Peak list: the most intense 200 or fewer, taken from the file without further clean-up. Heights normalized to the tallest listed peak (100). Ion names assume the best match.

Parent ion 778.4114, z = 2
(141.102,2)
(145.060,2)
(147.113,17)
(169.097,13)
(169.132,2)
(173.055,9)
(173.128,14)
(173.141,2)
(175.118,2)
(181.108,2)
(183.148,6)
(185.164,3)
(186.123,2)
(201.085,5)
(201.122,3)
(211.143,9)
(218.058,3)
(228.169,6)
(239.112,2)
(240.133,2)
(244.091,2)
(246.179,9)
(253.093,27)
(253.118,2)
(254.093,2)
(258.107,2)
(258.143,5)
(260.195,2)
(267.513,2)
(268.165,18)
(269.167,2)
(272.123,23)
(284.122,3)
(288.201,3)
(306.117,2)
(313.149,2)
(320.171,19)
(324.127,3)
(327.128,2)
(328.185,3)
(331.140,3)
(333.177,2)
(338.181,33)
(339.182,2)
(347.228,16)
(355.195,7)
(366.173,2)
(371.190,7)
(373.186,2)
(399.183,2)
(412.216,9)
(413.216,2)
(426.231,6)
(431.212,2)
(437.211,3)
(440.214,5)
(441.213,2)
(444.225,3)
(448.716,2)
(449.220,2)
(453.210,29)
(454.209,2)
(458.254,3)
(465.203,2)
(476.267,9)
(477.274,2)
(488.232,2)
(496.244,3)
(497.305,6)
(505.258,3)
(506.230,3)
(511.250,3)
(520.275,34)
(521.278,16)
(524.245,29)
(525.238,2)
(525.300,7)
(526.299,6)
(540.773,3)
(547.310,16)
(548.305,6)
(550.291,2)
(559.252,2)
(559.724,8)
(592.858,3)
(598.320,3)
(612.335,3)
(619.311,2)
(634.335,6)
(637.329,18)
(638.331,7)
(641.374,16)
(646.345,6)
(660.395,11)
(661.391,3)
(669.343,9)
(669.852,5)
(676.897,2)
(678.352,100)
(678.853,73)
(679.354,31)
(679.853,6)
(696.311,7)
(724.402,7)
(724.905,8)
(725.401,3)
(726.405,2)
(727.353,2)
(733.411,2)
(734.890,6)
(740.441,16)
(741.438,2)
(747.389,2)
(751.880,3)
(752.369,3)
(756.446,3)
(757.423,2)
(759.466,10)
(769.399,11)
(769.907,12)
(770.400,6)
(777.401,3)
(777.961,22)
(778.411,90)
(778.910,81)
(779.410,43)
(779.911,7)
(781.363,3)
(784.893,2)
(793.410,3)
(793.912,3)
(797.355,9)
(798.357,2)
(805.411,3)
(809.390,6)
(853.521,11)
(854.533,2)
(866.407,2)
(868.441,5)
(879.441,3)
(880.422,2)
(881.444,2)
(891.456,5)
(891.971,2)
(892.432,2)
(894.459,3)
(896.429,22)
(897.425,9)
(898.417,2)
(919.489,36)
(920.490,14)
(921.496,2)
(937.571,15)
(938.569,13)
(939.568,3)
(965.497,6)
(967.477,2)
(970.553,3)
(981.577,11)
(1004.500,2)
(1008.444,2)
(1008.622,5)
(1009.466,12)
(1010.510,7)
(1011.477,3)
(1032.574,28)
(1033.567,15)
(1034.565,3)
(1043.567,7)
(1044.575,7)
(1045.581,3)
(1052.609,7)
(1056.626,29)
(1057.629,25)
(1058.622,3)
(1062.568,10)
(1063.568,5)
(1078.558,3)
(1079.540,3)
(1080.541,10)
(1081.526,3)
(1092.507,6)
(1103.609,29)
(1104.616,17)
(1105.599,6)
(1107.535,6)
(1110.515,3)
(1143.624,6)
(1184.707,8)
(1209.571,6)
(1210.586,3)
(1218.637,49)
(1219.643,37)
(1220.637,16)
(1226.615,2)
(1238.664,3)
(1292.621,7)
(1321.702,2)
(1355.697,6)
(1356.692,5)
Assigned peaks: 678.35: y12++, 778.41: precursor++, 778.91: precursor++ 13C, 678.85: y12++ 13C, 1218.64: y11, 779.41: precursor++ 13C2, 1219.64: y11 13C, 919.49: y8, 338.18: b3, 679.35: y12++ 13C2, 1103.61: y10, 524.25: b5, 453.21: b4, 1032.57: y9, 253.09: int. HD, 896.43: b8, 320.17: b3-H2O, 637.33: b6, 147.11: y1, 1104.62: y10 13C, 1220.64: y11 13C2, 347.23: y3, 547.31: y5, 173.13: a2, 920.49: y8 13C, 769.91: precursor-NH3++, 660.40: y6, 769.40: precursor-H2O++, 759.47: y7, 1080.54: b10, 246.18: y2, 669.34: y12-H2O++, 797.36: b7, 476.27: y4, 638.33: b6 13C, 779.91: precursor++ 13C3, 1292.62: b12-H2O, 1209.57: b11, 1355.70: y12, 734.89: y13++, 679.85: y12++ 13C3, 228.17: y2-H2O, 201.09: int. AQ(deam), 1356.69: y12 13C, 437.21: int. LHDA, 505.26: b9++, 324.13: int. HDA, 201.12: b2, 458.25: y4-H2O, 540.77: b10++, 444.23: int. ALC(cam)V, 506.23: b5-H2O, 454.21: b4 13C, 798.36: b7 13C, 921.50: y8 13C2, 366.17: int. LHD, 373.19: int. LC(cam)V, 399.18: b7++, 448.72: b8++, 477.27: y4 13C, 339.18: b3 13C, 619.31: b6-H2O, 449.22: b8++ 13C
Peptide: SLHDALC(cam)VLAQ(deam)TVK (near certain, 99%)
PTMs: carbamidomethylation on C7 and deamidation on Q11; Intensity explained: 59%; Bonds covered: 13 of 13; Source protein: T-complex protein 1 subunit beta (CCT2, P78371); Residues: 389-402; Species: Homo sapiens; Precursor neutral mass: 1554.808 Da

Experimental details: The sample comes from Homo sapiens. Conditions of this sample: strain: NB4; material: cells; medium: RPMI-1640; method: label-free nanoLC-MS/MS, Q Exactive, Top10 HCD. The enzyme used for digestion was trypsin. Ions fragmented via HCD.